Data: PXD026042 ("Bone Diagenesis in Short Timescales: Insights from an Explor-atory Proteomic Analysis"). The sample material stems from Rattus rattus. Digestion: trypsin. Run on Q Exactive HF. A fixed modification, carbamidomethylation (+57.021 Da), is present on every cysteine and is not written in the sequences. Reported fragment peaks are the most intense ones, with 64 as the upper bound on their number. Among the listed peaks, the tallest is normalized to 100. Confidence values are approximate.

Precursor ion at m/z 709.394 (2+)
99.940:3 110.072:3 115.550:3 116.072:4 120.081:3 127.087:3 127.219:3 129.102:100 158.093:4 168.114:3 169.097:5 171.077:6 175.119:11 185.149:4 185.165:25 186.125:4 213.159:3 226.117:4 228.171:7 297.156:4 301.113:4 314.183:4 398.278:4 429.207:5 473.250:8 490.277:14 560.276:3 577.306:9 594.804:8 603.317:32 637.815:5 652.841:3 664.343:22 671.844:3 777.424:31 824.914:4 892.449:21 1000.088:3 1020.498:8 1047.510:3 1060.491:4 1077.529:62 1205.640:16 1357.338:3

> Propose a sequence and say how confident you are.
1) LVKGQDLSSPAFR (confidence 0.99)

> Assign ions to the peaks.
{"y10+": 1077.529, "y11++": 603.317, "y7+": 777.424, "a2+": 185.165, "y6+": 664.343, "y8+": 892.449, "y11+": 1205.640, "y4+": 490.277, "y1+": 175.119, "y5+": 577.306, "y9+": 1020.498, "y11-NH3++": 594.804, "y4-NH3+": 473.250, "internal-VK": 228.171, "internal-PA": 169.097, "internal-KGQD": 429.207, "internal-GQD": 301.113, "internal-KG": 186.125, "b4+": 398.278, "y1-NH3+": 158.093, "internal-KGQ": 314.183, "y10-NH3+": 1060.491, "y12++": 652.841, "y5-NH3+": 560.276, "Imm-F": 120.081, "b2+": 213.159}

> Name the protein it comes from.
Thrombospondin-1 (Thbs1, A0A0G2JV24, Rattus norvegicus), residues 48 to 60.

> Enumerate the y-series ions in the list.
y1, y4, y5, y6, y7, y8, y9, y10, y11 and y12.

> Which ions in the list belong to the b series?
b2 and b4.